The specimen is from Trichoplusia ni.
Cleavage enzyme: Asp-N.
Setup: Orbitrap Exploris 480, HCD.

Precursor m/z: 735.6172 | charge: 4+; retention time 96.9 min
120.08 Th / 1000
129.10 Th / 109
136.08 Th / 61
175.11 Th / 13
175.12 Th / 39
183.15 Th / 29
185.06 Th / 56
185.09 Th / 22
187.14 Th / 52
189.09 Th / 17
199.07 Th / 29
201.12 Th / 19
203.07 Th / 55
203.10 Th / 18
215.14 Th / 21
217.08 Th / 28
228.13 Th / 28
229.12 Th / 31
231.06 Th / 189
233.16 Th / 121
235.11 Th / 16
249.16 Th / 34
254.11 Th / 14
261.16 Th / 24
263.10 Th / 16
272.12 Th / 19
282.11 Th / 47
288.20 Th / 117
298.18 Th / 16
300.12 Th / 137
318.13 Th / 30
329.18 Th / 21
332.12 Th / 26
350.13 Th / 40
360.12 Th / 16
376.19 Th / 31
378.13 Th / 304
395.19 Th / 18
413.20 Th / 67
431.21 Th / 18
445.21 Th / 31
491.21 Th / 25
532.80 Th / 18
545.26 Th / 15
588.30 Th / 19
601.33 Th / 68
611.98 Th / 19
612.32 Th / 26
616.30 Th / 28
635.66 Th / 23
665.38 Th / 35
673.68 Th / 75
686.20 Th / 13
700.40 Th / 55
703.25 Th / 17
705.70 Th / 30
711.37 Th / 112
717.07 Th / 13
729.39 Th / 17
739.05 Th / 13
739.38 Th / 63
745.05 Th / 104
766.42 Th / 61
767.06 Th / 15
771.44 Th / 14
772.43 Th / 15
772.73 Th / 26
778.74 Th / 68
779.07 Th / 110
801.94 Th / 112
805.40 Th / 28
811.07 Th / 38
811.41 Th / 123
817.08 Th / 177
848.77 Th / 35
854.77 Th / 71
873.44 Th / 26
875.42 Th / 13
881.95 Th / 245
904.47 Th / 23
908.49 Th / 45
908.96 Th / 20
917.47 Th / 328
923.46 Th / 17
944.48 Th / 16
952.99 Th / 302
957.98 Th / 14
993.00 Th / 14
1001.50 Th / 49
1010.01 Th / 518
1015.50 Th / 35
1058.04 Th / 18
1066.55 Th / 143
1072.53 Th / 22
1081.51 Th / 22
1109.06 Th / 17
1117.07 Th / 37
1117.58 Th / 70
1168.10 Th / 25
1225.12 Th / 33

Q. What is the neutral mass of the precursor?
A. Computed: 2938.440 Da. Method: (m/z − 1.00728) × 4.

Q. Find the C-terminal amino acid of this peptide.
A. Arginine, symbol R.

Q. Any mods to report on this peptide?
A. Yes. Modification entry: carbamidomethylation on C12.

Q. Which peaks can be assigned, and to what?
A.
| m/z | ion |
|---|---|
| 120.08 | Imm-F |
| 1010.01 | y18^2+ |
| 917.47 | y16^2+ |
| 378.13 | b3 |
| 952.99 | y17^2+ |
| 881.95 | y15^2+ |
| 231.06 | b2 |
| 817.08 | y22^3+ |
| 1066.55 | y19^2+ |
| 300.12 | internal-DTT-H2O |
| 233.16 | internal-FI-CO |
| 288.20 | y2 |
| 801.94 | y14^2+ |
| 711.37 | y19^3+ |
| 779.07 | y21^3+ iso1 |
| 745.05 | y20^3+ |
| 673.68 | y18^3+ |
| 854.77 | y23^3+ |
| 1117.58 | y20^2+ iso1 |
| 601.33 | y10^2+ |
| 778.74 | y21^3+ |
| 413.20 | internal-PSVE |
| 766.42 | y13^2+ |
| 203.07 | a2 |
| 700.40 | y6 |
| 187.14 | internal-TL-CO |
| 1001.50 | y18-NH3^2+ |
| 908.49 | y8 |
| 350.13 | a3 |
| 175.12 | y1 |
| 1117.07 | y20^2+ |
| 665.38 | y11^2+ |
| 1225.12 | y22^2+ |
| 376.19 | internal-DFI |
| 229.12 | internal-ID |
| 318.13 | internal-DTT |
| 199.07 | internal-DT-H2O |
| 217.08 | internal-DT |
| 228.13 | internal-LN |
| 873.44 | y15-NH3^2+ |
| 612.32 | y16^3+ iso1 |
| 491.21 | b4 |
| 261.16 | internal-FI |
| 635.66 | y17^3+ |
| 185.09 | internal-PS |
| 215.14 | internal-TL |
| 329.18 | internal-TLN |
| 908.96 | y16-NH3^2+ |
| 611.98 | y16^3+ |
| 588.30 | y15^3+ |
| 201.12 | internal-ID-CO |
| 203.10 | internal-TT |
| 431.21 | internal-IDTT |
| 532.80 | y9^2+ |
| 1058.04 | y19-NH3^2+ |
| 189.09 | internal-DT-CO |
| 235.11 | internal-DF-CO |
| 944.48 | y17-NH3^2+ |
| 263.10 | internal-DF |
| 360.12 | b3-H2O |
| 771.44 | y7 |
| 175.11 | internal-TT-CO |

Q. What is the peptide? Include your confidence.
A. DDFIDTTLNAAC[Carbamidomethyl]AMAKHRHAPSVELR
P(correct): 90%

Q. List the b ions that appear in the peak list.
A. b2, b3 and b4.

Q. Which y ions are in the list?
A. y1, y2, y6, y7, y8, y9, y10, y11, y13, y14, y15, y16, y17, y18, y19, y20, y21, y22 and y23.